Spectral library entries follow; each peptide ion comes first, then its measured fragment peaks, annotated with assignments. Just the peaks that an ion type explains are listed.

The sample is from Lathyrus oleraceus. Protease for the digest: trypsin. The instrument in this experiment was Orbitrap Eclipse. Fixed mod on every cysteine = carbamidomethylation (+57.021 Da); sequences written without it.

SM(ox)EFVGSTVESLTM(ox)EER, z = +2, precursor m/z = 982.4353
120.080 0.03 imm(F)
171.076 0.05 b2-64
175.118 0.07 y1
235.074 0.33 b2
277.085 0.06 internal M(ox)E
277.118 0.04 internal EF
300.119 0.10 b3-64
304.161 0.07 y2
346.105 0.04 b3-18
364.117 0.50 b3
424.153 0.05 internal M(ox)EF
433.204 0.05 y3
447.188 0.06 b4-64
483.191 0.17 a4
493.175 0.04 b4-18
511.187 0.36 b4
546.254 0.03 y9-18(2+)
580.240 0.06 y4
582.259 0.10 a5
592.244 0.06 b5-18
610.255 0.12 b5
617.289 0.05 y5-64
649.263 0.04 b6-18
667.274 0.03 b6
681.288 0.15 y5
794.369 0.06 y6
817.405 0.11 y7-64
881.405 0.21 y7
946.448 0.15 y8-64
1010.446 0.30 y8
1045.517 0.12 y9-64
1109.514 0.22 y9
1146.567 0.13 y10-64
1210.561 0.19 y10
1233.597 0.15 y11-64
1290.616 0.69 y12-64
1297.595 0.19 y11
1336.605 0.08 y12-18
1354.614 1.00 y12
1389.684 0.24 y13-64
1435.676 0.04 y13-18
1453.682 0.32 y13
1536.750 0.07 y14-64
1600.749 0.09 y14
1665.805 0.04 y15-64
Est. probability: 0.99